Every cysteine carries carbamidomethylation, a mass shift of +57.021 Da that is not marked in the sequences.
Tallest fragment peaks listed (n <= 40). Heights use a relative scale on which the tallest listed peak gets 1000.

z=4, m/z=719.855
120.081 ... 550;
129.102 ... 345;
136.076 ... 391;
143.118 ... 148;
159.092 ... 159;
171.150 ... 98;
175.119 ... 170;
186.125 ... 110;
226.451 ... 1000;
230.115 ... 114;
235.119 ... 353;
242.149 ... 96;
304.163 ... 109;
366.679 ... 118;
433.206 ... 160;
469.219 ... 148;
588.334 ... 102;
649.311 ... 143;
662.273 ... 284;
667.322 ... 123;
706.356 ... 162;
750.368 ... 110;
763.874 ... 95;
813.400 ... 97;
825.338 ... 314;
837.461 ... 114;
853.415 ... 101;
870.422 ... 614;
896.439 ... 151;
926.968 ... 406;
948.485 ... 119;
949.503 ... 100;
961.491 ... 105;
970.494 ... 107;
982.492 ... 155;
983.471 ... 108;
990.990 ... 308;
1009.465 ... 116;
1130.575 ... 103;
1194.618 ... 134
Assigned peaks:
  870.422 y14++
  120.081 immonium F
  926.968 y15++
  136.076 immonium Y
  235.119 b2
  825.338 y6
  990.990 y16++
  662.273 y5
  175.119 y1
  706.356 y11++
  433.206 y3
  982.492 y16-NH3++
  896.439 b8
  469.219 b4
  649.311 b6-H2O
  667.322 b6
  1009.465 y8
  230.115 int TQ
  750.368 b7-H2O
  304.163 y2
  961.491 b17-NH3++
  813.400 y13++
  242.149 int QL
  763.874 y12++
Leading candidate: HPSFPTTQQLNVDRVFALYNDEER
Conf.: firm
Molecular formula: C127H190N36O41 | Matched intensity: 64% | Cleavages seen: 15 of 23 | Protein match: Nidogen-2 (NID2, Q14112) | Location: 715-738 | Precursor neutral mass: 2875.391 Da | Stretches of unproven order: H1-P2, S3-F4, P5-T6, T7-Q8, R14-F16, A17-L18, N20-D21

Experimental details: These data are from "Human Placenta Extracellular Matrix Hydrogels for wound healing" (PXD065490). The sample was sourced from Homo sapiens. Placental ECM proteins extracted, trypsin digested, C18 desalted; label-free reverse-phase nanoLC (Vanquish Neo) on Orbitrap Exploris 480 with FAIMS Pro. Recorded for this sample: material: decellularized placental extracellular matrix. Protein cleavage by trypsin. The spectra were recorded on Orbitrap Exploris 480.